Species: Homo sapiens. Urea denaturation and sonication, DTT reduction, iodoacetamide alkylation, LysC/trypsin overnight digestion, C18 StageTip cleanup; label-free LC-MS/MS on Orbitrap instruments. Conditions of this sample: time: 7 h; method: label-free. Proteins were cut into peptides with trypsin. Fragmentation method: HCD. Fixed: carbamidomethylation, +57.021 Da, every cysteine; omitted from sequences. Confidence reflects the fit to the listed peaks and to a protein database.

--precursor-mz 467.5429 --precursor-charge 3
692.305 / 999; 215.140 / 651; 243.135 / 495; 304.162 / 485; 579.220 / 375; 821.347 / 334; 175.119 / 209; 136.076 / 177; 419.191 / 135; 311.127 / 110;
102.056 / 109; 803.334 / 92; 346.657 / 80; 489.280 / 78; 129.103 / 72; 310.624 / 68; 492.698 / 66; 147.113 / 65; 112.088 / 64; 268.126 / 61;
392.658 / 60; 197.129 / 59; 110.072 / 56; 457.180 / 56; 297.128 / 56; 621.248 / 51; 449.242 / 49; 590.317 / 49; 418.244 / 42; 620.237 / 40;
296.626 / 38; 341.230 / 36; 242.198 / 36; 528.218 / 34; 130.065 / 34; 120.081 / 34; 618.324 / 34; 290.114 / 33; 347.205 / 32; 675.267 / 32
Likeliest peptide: RLAPEYEAAATR and an iron(III) ion in place of three protons (+52.911 Da), position not fixed by the fragments [40%]
Fragment assignments:
692.305 / 999 ?; 215.140 / 651 ?; 243.135 / 495 ?; 304.162 / 485 ?; 579.220 / 375 ?; 821.347 / 334 ?; 175.119 / 209 y1; 136.076 / 177 imm Y; 419.191 / 135 ?; 311.127 / 110 ?;
102.056 / 109 imm E; 803.334 / 92 ?; 346.657 / 80 ?; 489.280 / 78 y5; 129.103 / 72 ?; 310.624 / 68 b5^2; 492.698 / 66 ?; 147.113 / 65 ?; 112.088 / 64 imm R-NH3; 268.126 / 61 ?;
392.658 / 60 ?; 197.129 / 59 ?; 110.072 / 56 ?; 457.180 / 56 ?; 297.128 / 56 ?; 621.248 / 51 ?; 449.242 / 49 ?; 590.317 / 49 ?; 418.244 / 42 y4; 620.237 / 40 b5;
296.626 / 38 ?; 341.230 / 36 b3; 242.198 / 36 a2; 528.218 / 34 ?; 130.065 / 34 ?; 120.081 / 34 ?; 618.324 / 34 y6; 290.114 / 33 ?; 347.205 / 32 y3; 675.267 / 32 ?